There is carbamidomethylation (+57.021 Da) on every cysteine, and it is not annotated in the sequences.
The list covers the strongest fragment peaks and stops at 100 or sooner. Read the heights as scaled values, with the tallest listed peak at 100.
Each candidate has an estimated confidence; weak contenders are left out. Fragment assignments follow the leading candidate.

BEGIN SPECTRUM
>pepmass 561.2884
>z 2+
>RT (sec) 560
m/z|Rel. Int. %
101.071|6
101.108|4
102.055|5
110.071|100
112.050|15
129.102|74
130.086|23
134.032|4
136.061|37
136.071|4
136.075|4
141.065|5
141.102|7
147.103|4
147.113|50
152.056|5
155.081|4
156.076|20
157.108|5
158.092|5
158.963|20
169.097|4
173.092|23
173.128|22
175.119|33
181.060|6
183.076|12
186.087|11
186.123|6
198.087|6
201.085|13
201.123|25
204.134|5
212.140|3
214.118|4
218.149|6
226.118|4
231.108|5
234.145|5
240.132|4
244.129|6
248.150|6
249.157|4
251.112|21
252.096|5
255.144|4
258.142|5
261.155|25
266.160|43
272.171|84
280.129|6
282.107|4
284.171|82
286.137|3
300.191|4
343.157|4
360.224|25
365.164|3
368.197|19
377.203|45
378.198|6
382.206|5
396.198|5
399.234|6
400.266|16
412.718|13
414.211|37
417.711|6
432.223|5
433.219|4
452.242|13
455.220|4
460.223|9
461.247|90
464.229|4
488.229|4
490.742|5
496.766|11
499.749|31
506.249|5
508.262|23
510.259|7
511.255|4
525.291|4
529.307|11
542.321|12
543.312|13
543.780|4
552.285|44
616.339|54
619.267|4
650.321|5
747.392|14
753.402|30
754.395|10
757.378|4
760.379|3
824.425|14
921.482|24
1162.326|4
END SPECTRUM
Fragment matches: y1 +R at 175.119, y2 +P at 272.171, y3 +K at 400.266, y4 +E at 529.307, y5 +S at 616.339, y6 +H at 753.402, y6^2+ at 377.203, y7 +A at 824.425, y7^2+ at 412.718, y8 +P at 921.482, y8^2+ at 461.247, y9^2+ +A at 496.766, b2 +EA at 201.085, y1-H2O at 157.108, y1-NH3 at 158.092, y2-NH3 at 255.144, y6-H2O^2+ at 368.197, y8-H2O^2+ at 452.242, b2-H2O at 183.076, b3-H2O at 280.129, b5-H2O at 488.229, a1 at 102.055, a2 at 173.092, prec-H2O^2+ at 552.285, internal-AP-CO at 141.102, internal-AP at 169.097, internal-APA at 240.132, internal-EK at 258.142, internal-PAHSEK at 650.321, imm. K at 101.108, imm. H at 110.071
Proposed sequence: EAPAHSEKPR, probability 99%
Modifications: none
Precursor mass error: -0.2 ppm
Bonds covered: 9 of 9
From protein: SPATS2-like protein (SPATS2L, Q9NUQ6)
Position in protein: 500-509
Organism: Homo sapiens
Order not fixed by the main ion series: none

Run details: Source species: Homo sapiens. Sample details: run type: fraction series; strain: HCCLM3; material: cells; health: hepatocellular carcinoma; method: Q Exactive, data-dependent LC-MS/MS. Which fragmentation method? HCD.